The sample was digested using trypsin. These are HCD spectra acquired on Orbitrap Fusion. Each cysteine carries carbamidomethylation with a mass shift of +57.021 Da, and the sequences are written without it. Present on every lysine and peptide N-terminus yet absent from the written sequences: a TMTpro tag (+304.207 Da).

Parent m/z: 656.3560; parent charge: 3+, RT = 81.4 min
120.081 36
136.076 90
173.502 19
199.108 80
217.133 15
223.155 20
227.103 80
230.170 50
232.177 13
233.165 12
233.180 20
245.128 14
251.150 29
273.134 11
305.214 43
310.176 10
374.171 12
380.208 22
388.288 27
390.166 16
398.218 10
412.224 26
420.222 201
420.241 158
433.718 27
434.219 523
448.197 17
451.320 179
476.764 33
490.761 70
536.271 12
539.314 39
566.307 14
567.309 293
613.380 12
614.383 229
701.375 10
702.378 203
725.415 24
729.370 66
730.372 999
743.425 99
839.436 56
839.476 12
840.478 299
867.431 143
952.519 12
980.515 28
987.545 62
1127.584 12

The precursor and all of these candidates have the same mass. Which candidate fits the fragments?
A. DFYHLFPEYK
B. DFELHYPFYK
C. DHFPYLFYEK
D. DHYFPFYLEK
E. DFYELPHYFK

A, DFYHLFPEYK. Count of matched b and y ions: 13 for A, 4 for B, 3 for C, 4 for D and 4 for E.

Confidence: 99%
Ions assigned: y1 (451.32); y2 (614.38); y3 (743.43); y4 (840.48); y5 (987.55); b1 (420.24); b2 (567.31); b3 (730.37); b4 (867.43); b4(2+) (434.22); b5 (980.52); b5(2+) (490.76); b6 (1127.58); y3-18 (725.42); a2 (539.31); a3 (702.38); a4 (839.44); a5 (952.52); int PE-28 (199.11); int FP-28 (217.13); int HL-28 (223.16); int PE (227.10); int FP (245.13); int HL (251.15); int FPE (374.17); int PEY (390.17); int HLF (398.22); int FYH (448.20); imm F (120.08); imm Y (136.08); tag ion (305.21)